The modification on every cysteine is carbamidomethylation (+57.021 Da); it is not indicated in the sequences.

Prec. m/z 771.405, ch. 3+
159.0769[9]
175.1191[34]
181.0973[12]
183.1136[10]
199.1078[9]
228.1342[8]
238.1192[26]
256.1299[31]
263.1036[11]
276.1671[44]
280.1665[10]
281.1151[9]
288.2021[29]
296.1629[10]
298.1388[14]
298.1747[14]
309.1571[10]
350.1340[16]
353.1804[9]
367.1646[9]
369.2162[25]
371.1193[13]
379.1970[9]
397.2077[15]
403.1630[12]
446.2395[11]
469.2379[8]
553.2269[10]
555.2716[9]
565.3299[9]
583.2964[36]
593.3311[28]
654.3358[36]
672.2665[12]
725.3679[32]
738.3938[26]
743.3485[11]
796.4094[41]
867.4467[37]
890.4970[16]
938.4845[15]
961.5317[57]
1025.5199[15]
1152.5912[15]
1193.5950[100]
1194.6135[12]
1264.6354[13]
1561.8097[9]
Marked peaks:
- y1 +R, 175.1191
- y4 +AAE, 446.2395
- y5 +H, 583.2964
- y6 +A, 654.3358
- y7 +A, 725.3679
- y8 +A, 796.4094
- y9 +A, 867.4467
- y10 +A, 938.4845
- y11 +S, 1025.5199
- y13 +PA, 1193.5950
- y14 +A, 1264.6354
- y17 +PTV, 1561.8097
- b2 +SA, 159.0769
- b3 +P, 256.1299
- b4 +P, 353.1804
- b6 +TT, 555.2716
- b3-H2O, 238.1192
- a3, 228.1342
- int PT-H2O, 181.0973
- int PT, 199.1078
- int TPV-H2O, 280.1665
- int PPT, 296.1629
- int TPV, 298.1747
- int PTVA, 369.2162
- int PPTT, 397.2077
- int PPTTPV, 593.3311
Ranking:
  SAPPTTPVPTVAPASAAAAAHAAER - 0.99
Mods: none | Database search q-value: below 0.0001 | Precursor neutral mass: 2311.193 Da | Order not shown by the fragments: S1-A2, P7-V8, P9-V11, P13-A14, A22-E24

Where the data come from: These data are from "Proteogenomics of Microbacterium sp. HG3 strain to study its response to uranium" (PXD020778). Organism of origin: Microbacterium sp. Conditions of this sample: strain: HG3. Proteolysis was carried out with trypsin. These spectra were measured on Q Exactive HF.